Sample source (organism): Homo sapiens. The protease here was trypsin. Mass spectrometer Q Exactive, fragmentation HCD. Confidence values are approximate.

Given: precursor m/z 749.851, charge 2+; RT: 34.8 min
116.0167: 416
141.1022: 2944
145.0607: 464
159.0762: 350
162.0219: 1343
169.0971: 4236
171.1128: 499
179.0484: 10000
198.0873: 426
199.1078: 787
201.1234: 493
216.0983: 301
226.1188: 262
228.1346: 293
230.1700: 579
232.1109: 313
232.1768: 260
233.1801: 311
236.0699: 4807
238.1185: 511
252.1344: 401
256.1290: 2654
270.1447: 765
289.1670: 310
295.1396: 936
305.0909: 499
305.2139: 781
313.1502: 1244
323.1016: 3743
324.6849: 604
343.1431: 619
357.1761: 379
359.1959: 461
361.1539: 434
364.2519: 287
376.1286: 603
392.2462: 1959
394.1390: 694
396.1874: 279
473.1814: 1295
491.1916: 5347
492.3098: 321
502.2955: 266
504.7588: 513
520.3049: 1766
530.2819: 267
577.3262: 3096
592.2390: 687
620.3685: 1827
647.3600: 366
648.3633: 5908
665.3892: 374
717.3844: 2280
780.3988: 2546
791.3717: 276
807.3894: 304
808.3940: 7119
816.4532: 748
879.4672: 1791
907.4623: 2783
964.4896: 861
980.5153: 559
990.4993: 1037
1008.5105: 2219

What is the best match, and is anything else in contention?
(+304.21)-SQGAC(+57.02)VTPASGC(+57.02), high

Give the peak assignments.
ion	m/z
y_1	179.05
b_5	808.39
b_4	648.36
y_5	491.19
y_2	236.07
internal-PA	169.10
y_3	323.10
b_3	577.33
internal-PA-CO	141.10
b_6	907.46
internal-PAS	256.13
a_5	780.40
b_7	1008.51
b_1	392.25
a_4	620.37
a_6	879.47
b_2	520.30
y_5-H2O	473.18
internal-PASG	313.15
b_7-H2O	990.50
internal-TP	199.11
whole tag	305.21
internal-TPA	270.14
y_4	394.14
y_6	592.24
internal-C(+57.02)VT-H2O	343.14
y_4-H2O	376.13
a_7	980.52
internal-PAS-H2O	238.12
internal-TP-CO	171.11
y_3-H2O	305.09
internal-VT	201.12
internal-SG	145.06
internal-C(+57.02)VT	361.15
internal-ASG-H2O	198.09
internal-TPA-H2O	252.13
internal-TPAS	357.18
internal-AS	159.08
a_2	492.31
internal-ASG	216.10
a_1	364.25
b_5-NH3	791.37
b_2-H2O	502.30

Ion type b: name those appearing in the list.
b1, b2, b3, b4, b5, b6 and b7.

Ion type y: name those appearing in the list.
y1, y2, y3, y4, y5 and y6.